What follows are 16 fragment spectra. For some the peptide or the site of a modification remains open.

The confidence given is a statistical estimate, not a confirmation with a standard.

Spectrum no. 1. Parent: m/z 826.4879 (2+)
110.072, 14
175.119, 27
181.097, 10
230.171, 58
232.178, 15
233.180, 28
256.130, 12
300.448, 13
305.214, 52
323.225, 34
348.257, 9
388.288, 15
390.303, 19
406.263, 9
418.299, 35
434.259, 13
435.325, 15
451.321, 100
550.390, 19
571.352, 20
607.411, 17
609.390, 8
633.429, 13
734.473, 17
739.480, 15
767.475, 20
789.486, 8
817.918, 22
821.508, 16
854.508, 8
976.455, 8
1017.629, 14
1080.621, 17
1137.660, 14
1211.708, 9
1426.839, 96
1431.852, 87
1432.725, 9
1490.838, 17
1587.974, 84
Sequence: (+304.21)-IH(+15.99)PVSTM(+15.99)VK(+304.21) [leaning]
Fragment ions: {"y_1+": 451.32, "y_2+": 550.39, "b_1+": 418.30, "b_2+": 571.35, "b_4+": 767.48, "b_5+": 854.51, "y_3-CH4SO+": 633.43, "y_4-CH4SO+": 734.47, "y_5-CH4SO+": 821.51, "y_7-CH4SO+": 1017.63, "b_8-CH4SO+": 1137.66, "a_1+": 390.30, "a_4+": 739.48, "immonium H": 110.07, "whole tag": 305.21}

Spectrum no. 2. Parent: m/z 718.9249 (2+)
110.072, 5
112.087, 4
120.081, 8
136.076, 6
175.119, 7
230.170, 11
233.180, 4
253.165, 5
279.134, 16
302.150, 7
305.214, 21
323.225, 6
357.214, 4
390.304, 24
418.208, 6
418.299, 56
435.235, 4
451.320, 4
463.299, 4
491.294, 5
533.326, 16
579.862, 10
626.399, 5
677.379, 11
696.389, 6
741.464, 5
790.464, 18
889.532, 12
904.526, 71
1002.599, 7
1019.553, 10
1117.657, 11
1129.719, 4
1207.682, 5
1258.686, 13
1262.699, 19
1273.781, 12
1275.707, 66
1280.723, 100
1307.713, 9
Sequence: (+304.21)-IDGSLVIRPY [confident]
Theoretical neutral mass: 1435.8360 Da; Matched intensity: 47%; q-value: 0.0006; From protein: NADH-cytochrome b5 reductase 1 (CYB5R1, Q9UHQ9); Organism: Homo sapiens; Stretches of unproven order: G3-S4, P9-Y10
Fragment ions: {"y_2+": 279.13, "y_3+": 435.24, "y_8+": 904.53, "y_9+": 1019.55, "b_1+": 418.30, "b_2+": 533.33, "b_4+": 677.38, "b_5+": 790.46, "b_6+": 889.53, "b_8++": 579.86, "y_3-NH3+": 418.21, "a_1+": 390.30, "int GSLV": 357.21, "immonium R-NH3": 112.09, "immonium Y": 136.08, "whole tag": 305.21}

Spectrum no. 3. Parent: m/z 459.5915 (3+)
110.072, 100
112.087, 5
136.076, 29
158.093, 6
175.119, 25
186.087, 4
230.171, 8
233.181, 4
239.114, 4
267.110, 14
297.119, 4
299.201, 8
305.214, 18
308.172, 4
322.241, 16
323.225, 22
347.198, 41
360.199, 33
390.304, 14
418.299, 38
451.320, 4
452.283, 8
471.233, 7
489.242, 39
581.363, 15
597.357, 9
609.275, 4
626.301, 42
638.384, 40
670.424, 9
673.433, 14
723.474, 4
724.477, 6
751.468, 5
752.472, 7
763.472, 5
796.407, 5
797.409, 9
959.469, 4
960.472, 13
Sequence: (+304.21)-LYGLHEGQR [confident]
Theoretical neutral mass: 1375.7533 Da; Matched intensity: 71%; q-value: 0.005; From protein: Tenascin-X (TNXB, P22105); Organism: Homo sapiens; Stretches of unproven order: G7-Q8
Fragment ions: {"y_1+": 175.12, "y_3+": 360.20, "y_4+": 489.24, "y_5+": 626.30, "y_7+": 796.41, "y_8+": 959.47, "b_1+": 418.30, "b_2+": 581.36, "b_3+": 638.38, "b_4+": 751.47, "y_1-NH3+": 158.09, "y_4-H2O+": 471.23, "y_5-NH3+": 609.28, "a_1+": 390.30, "a_4+": 723.47, "int GQ": 186.09, "int HE-CO": 239.11, "int HE": 267.11, "int GLH": 308.17, "immonium H": 110.07, "immonium R-NH3": 112.09, "immonium Y": 136.08, "whole tag": 305.21}

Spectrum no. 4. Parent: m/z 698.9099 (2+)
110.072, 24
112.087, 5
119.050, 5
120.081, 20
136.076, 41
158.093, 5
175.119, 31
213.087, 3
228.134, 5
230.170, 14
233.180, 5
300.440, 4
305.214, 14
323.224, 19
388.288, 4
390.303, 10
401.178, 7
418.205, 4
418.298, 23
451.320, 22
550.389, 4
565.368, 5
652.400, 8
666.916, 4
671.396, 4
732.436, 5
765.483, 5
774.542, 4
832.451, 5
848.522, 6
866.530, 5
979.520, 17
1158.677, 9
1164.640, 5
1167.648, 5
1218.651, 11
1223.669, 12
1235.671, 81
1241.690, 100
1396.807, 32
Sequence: (+304.21)-LFSLTLNER [confident]
Theoretical neutral mass: 1395.8047 Da; Matched intensity: 34%; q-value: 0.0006; From protein: Acid ceramidase (ASAH1, Q13510); Organism: Homo sapiens; Stretches of unproven order: N7-E8
Fragment ions: {"y_1+": 175.12, "y_3+": 418.21, "y_7+": 832.45, "y_8+": 979.52, "b_1+": 418.30, "b_2+": 565.37, "b_3+": 652.40, "b_4+": 765.48, "b_5+": 866.53, "y_1-NH3+": 158.09, "y_3-NH3+": 401.18, "b_5-H2O+": 848.52, "a_1+": 390.30, "prec+": 1396.81, "immonium R-NH3": 112.09, "immonium F": 120.08, "whole tag": 305.21}

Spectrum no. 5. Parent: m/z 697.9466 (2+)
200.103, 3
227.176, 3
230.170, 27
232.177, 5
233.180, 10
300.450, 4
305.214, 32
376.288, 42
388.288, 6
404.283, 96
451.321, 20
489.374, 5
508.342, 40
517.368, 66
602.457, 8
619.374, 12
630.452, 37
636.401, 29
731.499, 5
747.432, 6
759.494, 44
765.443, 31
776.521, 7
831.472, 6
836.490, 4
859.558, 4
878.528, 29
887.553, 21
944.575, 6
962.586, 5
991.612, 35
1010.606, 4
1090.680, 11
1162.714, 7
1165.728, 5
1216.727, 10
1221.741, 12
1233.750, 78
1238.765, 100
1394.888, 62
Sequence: (+304.21)-VLLEQGK(+304.21) [confident]
Theoretical neutral mass: 1393.8790 Da; Matched intensity: 68%; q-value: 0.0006; From protein: Citrate synthase, mitochondrial (CS, O75390); Organism: Homo sapiens; Stretches of unproven order: none
Fragment ions: {"y_1+": 451.32, "y_2+": 508.34, "y_3+": 636.40, "y_4+": 765.44, "y_5+": 878.53, "y_6+": 991.61, "b_1+": 404.28, "b_2+": 517.37, "b_3+": 630.45, "b_4+": 759.49, "b_5+": 887.55, "b_6+": 944.58, "y_3-NH3+": 619.37, "y_4-H2O+": 747.43, "a_1+": 376.29, "a_2+": 489.37, "a_3+": 602.46, "a_4+": 731.50, "a_5+": 859.56, "prec+": 1394.89, "int LL": 227.18, "whole tag": 305.21}

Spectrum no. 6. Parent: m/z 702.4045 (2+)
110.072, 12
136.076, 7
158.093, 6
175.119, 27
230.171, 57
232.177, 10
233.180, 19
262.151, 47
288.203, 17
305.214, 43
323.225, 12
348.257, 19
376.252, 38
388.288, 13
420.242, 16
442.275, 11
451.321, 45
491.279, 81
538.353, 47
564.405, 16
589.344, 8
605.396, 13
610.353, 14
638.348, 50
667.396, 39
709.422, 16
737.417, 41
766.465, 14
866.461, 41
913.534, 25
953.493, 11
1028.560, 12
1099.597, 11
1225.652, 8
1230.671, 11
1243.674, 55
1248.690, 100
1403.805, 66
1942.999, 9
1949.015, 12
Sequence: (+304.21)-ADFVESK(+304.21) [confident]
Theoretical neutral mass: 1402.7953 Da; Matched intensity: 55%; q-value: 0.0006; From protein: Albumin (ALB, P02768); Organism: Homo sapiens; Stretches of unproven order: none
Fragment ions: {"y_1+": 451.32, "y_2+": 538.35, "y_3+": 667.40, "y_4+": 766.47, "y_5+": 913.53, "y_6+": 1028.56, "b_1+": 376.25, "b_2+": 491.28, "b_3+": 638.35, "b_4+": 737.42, "b_5+": 866.46, "b_6+": 953.49, "a_1+": 348.26, "a_3+": 610.35, "a_4+": 709.42, "prec+": 1403.81, "whole tag": 305.21}

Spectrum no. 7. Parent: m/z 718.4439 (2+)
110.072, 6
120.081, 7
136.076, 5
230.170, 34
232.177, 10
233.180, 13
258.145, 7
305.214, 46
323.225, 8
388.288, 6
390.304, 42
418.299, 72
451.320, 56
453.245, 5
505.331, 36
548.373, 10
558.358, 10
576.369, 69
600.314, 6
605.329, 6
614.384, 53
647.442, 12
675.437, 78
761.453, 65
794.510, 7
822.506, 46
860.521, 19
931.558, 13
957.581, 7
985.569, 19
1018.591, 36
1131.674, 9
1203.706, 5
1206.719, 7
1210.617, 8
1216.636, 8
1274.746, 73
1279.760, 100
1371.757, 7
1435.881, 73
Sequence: (+304.21)-ISAVFYK(+304.21) [confident]
Theoretical neutral mass: 1434.8732 Da; Matched intensity: 72%; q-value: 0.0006; From protein: Nebulette (NEBL, O76041); Organism: Homo sapiens; Stretches of unproven order: none
Fragment ions: {"y_1+": 451.32, "y_2+": 614.38, "y_3+": 761.45, "y_4+": 860.52, "y_5+": 931.56, "y_6+": 1018.59, "b_1+": 418.30, "b_2+": 505.33, "b_3+": 576.37, "b_4+": 675.44, "b_5+": 822.51, "b_6+": 985.57, "b_3-H2O+": 558.36, "a_1+": 390.30, "a_3+": 548.37, "a_4+": 647.44, "a_5+": 794.51, "a_6+": 957.58, "prec+": 1435.88, "int SAV": 258.15, "immonium F": 120.08, "immonium Y": 136.08, "whole tag": 305.21}

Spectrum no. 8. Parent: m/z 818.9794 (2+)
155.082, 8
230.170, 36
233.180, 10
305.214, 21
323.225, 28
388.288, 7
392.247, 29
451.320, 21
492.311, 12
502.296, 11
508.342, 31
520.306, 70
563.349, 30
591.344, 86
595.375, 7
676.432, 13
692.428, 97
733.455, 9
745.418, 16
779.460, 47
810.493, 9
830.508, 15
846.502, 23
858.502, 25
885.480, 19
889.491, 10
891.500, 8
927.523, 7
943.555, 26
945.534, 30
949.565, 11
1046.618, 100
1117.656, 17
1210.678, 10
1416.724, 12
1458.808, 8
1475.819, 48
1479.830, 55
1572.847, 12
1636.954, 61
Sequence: (+304.21)-SQAPGLSPSGK(+304.21) [confident]
Theoretical neutral mass: 1635.9441 Da; Matched intensity: 69%; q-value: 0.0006; From protein: Hydroxyacid-oxoacid transhydrogenase, mitochondrial (ADHFE1, Q8IWW8); Organism: Homo sapiens; Stretches of unproven order: none
Fragment ions: {"y_1+": 451.32, "y_2+": 508.34, "y_3+": 595.38, "y_4+": 692.43, "y_5+": 779.46, "y_7+": 949.57, "y_8+": 1046.62, "y_9+": 1117.66, "b_1+": 392.25, "b_2+": 520.31, "b_3+": 591.34, "b_5+": 745.42, "b_6+": 858.50, "b_7+": 945.53, "b_2-H2O+": 502.30, "b_7-H2O+": 927.52, "a_2+": 492.31, "a_3+": 563.35, "a_6+": 830.51, "prec+": 1636.95, "int PG": 155.08, "whole tag": 305.21}

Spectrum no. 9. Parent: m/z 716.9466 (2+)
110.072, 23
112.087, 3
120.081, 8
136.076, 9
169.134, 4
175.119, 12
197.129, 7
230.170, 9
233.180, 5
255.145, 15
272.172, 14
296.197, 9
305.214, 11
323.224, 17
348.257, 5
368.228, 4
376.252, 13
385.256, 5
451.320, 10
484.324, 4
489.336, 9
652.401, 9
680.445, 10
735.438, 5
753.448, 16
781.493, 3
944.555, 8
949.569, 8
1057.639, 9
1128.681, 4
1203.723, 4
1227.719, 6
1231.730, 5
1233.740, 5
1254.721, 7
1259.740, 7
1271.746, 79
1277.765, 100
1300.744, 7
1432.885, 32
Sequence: (+304.21)-ALYTPVVLPR [confident]
Theoretical neutral mass: 1431.8774 Da; Matched intensity: 41%; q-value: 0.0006; From protein: Angiotensinogen (AGT, P01019); Organism: Homo sapiens; Stretches of unproven order: P5-V6
Fragment ions: {"y_1+": 175.12, "y_2+": 272.17, "y_3+": 385.26, "y_4+": 484.32, "y_6+": 680.45, "y_7+": 781.49, "y_8+": 944.56, "y_9+": 1057.64, "b_1+": 376.25, "b_2+": 489.34, "b_3+": 652.40, "b_4+": 753.45, "b_6+": 949.57, "y_2-NH3+": 255.15, "y_3-NH3+": 368.23, "b_4-H2O+": 735.44, "a_1+": 348.26, "prec+": 1432.89, "int PVV": 296.20, "immonium R-NH3": 112.09, "immonium Y": 136.08, "whole tag": 305.21}

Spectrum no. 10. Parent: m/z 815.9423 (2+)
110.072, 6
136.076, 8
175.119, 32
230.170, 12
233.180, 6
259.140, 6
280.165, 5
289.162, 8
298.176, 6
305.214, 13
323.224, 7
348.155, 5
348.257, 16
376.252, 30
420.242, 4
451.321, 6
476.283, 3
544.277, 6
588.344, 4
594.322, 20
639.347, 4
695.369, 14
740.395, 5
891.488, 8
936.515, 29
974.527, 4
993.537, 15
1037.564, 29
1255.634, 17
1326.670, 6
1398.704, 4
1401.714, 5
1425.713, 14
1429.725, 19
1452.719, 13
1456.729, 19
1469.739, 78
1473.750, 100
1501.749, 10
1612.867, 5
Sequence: (+304.21)-AW(+31.99)TPVTYTVTR [fairly confident]
Theoretical neutral mass: 1629.8687 Da; Matched intensity: 42%; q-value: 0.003; From protein: Titin (TTN, Q8WZ42); Organism: Homo sapiens; Stretches of unproven order: P4-V5, T8-T10
Fragment ions: {"y_1+": 175.12, "y_4+": 476.28, "y_5+": 639.35, "y_6+": 740.40, "y_8+": 936.52, "y_9+": 1037.56, "y_10+": 1255.63, "b_1+": 376.25, "b_2+": 594.32, "b_3+": 695.37, "b_5+": 891.49, "y_2-NH3+": 259.14, "b_6-H2O+": 974.53, "a_1+": 348.26, "int TPV-H2O": 280.17, "int TPV": 298.18, "immonium Y": 136.08, "whole tag": 305.21}

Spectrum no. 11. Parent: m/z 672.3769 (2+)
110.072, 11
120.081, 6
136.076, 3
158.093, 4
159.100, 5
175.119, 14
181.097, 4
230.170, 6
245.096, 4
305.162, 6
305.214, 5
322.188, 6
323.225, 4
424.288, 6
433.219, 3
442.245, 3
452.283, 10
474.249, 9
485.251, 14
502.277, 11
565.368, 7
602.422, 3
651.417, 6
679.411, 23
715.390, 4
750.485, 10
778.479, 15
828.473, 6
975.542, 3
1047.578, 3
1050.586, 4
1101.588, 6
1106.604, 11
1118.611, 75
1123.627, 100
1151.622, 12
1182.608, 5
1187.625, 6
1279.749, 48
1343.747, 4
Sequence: (+304.21)-FLNVPM(+15.99)FR [tentative] or (+304.21)-FLNVP(+15.99)MFR [doubtful]
The site of the modification is ambiguous.
Fragment ions for the first candidate: {"y_1+": 175.12, "y_2+": 322.19, "b_1+": 452.28, "b_2+": 565.37, "b_3+": 679.41, "b_4+": 778.48, "y_1-NH3+": 158.09, "y_2-NH3+": 305.16, "y_4-CH4SO+": 502.28, "y_6-CH4SO+": 715.39, "y_7-CH4SO+": 828.47, "b_7-H2O+": 1151.62, "a_1+": 424.29, "a_3+": 651.42, "a_4+": 750.49, "prec+": 1343.75, "immonium F": 120.08, "whole tag": 305.21}

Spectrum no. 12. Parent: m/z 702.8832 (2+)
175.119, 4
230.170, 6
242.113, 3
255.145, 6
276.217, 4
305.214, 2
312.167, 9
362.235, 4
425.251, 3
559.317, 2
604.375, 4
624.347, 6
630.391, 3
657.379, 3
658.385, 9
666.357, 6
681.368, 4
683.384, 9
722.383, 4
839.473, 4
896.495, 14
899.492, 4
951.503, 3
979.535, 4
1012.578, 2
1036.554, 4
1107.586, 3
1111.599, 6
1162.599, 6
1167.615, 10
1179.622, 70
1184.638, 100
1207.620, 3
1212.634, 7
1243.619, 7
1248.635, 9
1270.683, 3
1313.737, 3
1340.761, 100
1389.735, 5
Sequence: (+304.21)-GM(+15.99)GGVP(+15.99)GALGPR [doubtful]
Fragment ions: {"y_1+": 175.12, "y_7+": 683.38, "y_9+": 839.47, "y_10+": 896.50, "b_1+": 362.24, "b_5+": 722.38, "y_2-NH3+": 255.15, "y_3-NH3+": 312.17, "y_4-NH3+": 425.25, "y_7-NH3+": 666.36, "y_11-CH4SO+": 979.54, "b_4-CH4SO+": 559.32, "b_5-CH4SO+": 658.39, "b_8-CH4SO+": 899.49, "b_9-CH4SO+": 1012.58, "b_11-H2O+": 1212.63, "whole tag": 305.21}

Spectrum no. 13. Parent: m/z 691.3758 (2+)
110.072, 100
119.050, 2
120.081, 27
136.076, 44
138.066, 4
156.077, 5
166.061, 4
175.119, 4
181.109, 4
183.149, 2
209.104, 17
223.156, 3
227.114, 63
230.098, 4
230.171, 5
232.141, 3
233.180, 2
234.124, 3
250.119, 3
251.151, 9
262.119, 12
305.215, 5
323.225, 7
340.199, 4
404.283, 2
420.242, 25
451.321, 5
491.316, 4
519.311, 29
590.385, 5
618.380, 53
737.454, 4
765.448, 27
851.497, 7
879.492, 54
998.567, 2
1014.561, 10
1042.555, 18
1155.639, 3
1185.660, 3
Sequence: (+304.21)-DVVFNYLHA [confident]
Theoretical neutral mass: 1380.7362 Da; Matched intensity: 90%; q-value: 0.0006; From protein: Cytochrome b-c1 complex subunit 1, mitochondrial (UQCRC1, P31930); Organism: Homo sapiens; Stretches of unproven order: H8-A9
Fragment ions: {"y_2+": 227.11, "y_3+": 340.20, "b_1+": 420.24, "b_2+": 519.31, "b_3+": 618.38, "b_4+": 765.45, "b_5+": 879.49, "b_6+": 1042.56, "b_7+": 1155.64, "y_2-H2O+": 209.10, "a_2+": 491.32, "a_3+": 590.39, "a_4+": 737.45, "a_5+": 851.50, "a_6+": 1014.56, "int LH-CO": 223.16, "int FN-CO": 234.12, "int LH": 251.15, "int FN": 262.12, "immonium H": 110.07, "immonium F": 120.08, "immonium Y": 136.08, "whole tag": 305.22}

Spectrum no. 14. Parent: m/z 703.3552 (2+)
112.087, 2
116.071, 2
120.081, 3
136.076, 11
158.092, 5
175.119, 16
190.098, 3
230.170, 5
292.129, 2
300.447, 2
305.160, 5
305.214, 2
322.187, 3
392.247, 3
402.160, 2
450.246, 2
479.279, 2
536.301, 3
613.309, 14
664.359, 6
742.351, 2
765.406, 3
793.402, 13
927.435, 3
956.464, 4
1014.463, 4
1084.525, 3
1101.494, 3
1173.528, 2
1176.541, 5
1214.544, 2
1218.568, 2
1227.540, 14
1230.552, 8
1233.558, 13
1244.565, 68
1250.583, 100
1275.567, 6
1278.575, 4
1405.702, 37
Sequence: (+304.21)-SSGQEYQFR [confident]
Theoretical neutral mass: 1404.6958 Da; Matched intensity: 38%; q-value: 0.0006; From protein: Titin (TTN, Q8WZ42); Organism: Homo sapiens; Stretches of unproven order: none
Fragment ions: {"y_1+": 175.12, "y_2+": 322.19, "y_3+": 450.25, "y_4+": 613.31, "y_5+": 742.35, "y_7+": 927.44, "y_8+": 1014.46, "b_1+": 392.25, "b_2+": 479.28, "b_3+": 536.30, "b_4+": 664.36, "b_5+": 793.40, "b_6+": 956.46, "b_7+": 1084.53, "y_1-NH3+": 158.09, "y_2-NH3+": 305.16, "a_5+": 765.41, "prec+": 1405.70, "int SGQE": 402.16, "immonium R-NH3": 112.09, "immonium F": 120.08, "immonium Y": 136.08, "whole tag": 305.21}

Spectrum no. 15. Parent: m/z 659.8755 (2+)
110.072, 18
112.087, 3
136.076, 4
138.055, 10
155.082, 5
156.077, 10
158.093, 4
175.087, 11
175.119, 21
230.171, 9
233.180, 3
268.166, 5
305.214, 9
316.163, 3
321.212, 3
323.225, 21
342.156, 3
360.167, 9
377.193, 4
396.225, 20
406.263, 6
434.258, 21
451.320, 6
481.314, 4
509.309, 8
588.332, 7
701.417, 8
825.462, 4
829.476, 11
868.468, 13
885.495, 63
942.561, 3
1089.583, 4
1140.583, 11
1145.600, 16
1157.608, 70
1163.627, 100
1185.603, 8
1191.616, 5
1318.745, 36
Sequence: (+304.21)-EPGLQIW(+15.99)R [fairly confident]
Theoretical neutral mass: 1317.7366 Da; Matched intensity: 44%; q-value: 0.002; Stretches of unproven order: P2-G3
Fragment ions: {"y_1+": 175.12, "y_2+": 377.19, "y_7+": 885.50, "b_1+": 434.26, "b_3+": 588.33, "b_4+": 701.42, "b_5+": 829.48, "b_6+": 942.56, "y_1-NH3+": 158.09, "y_2-NH3+": 360.17, "y_7-NH3+": 868.47, "a_1+": 406.26, "prec+": 1318.75, "int PGL": 268.17, "int PGLQ": 396.23, "int PGLQI": 509.31, "immonium R-NH3": 112.09, "whole tag": 305.21}

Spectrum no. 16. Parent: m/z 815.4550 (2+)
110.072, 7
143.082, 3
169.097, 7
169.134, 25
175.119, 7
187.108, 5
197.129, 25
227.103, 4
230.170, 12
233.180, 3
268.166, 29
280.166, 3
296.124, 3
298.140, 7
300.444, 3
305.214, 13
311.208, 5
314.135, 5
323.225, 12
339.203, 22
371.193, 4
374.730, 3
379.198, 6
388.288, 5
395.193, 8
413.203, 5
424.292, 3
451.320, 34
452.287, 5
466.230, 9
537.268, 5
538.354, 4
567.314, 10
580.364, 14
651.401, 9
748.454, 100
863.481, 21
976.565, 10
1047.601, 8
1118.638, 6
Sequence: VSEPVAALDPAEK(+304.21) [confident]
Theoretical neutral mass: 1628.8946 Da; Matched intensity: 82%; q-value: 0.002; From protein: Myomesin-1 (MYOM1, P52179); Organism: Homo sapiens; Stretches of unproven order: V1-S2, E3-P4
Fragment ions: {"y_1+": 451.32, "y_2+": 580.36, "y_3+": 651.40, "y_4+": 748.45, "y_5+": 863.48, "y_6+": 976.57, "y_7+": 1047.60, "y_8+": 1118.64, "b_2+": 187.11, "b_4+": 413.20, "b_2-H2O+": 169.10, "b_3-H2O+": 298.14, "b_4-H2O+": 395.19, "int AA": 143.08, "int PV-CO": 169.13, "int PV": 197.13, "int EP": 227.10, "int PVA": 268.17, "int SEP-H2O": 296.12, "int SEP": 314.14, "int PVAA": 339.20, "int AALD": 371.19, "int PVAAL": 452.29, "int PVAALD": 567.31, "whole tag": 305.21}

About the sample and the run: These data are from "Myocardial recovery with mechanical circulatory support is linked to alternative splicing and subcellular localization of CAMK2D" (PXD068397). Species of origin: Homo sapiens. The protease here was trypsin. Data were collected on Q Exactive HF-X. Where isotope peaks gave a fragment's charge, it was converted to its singly charged m/z.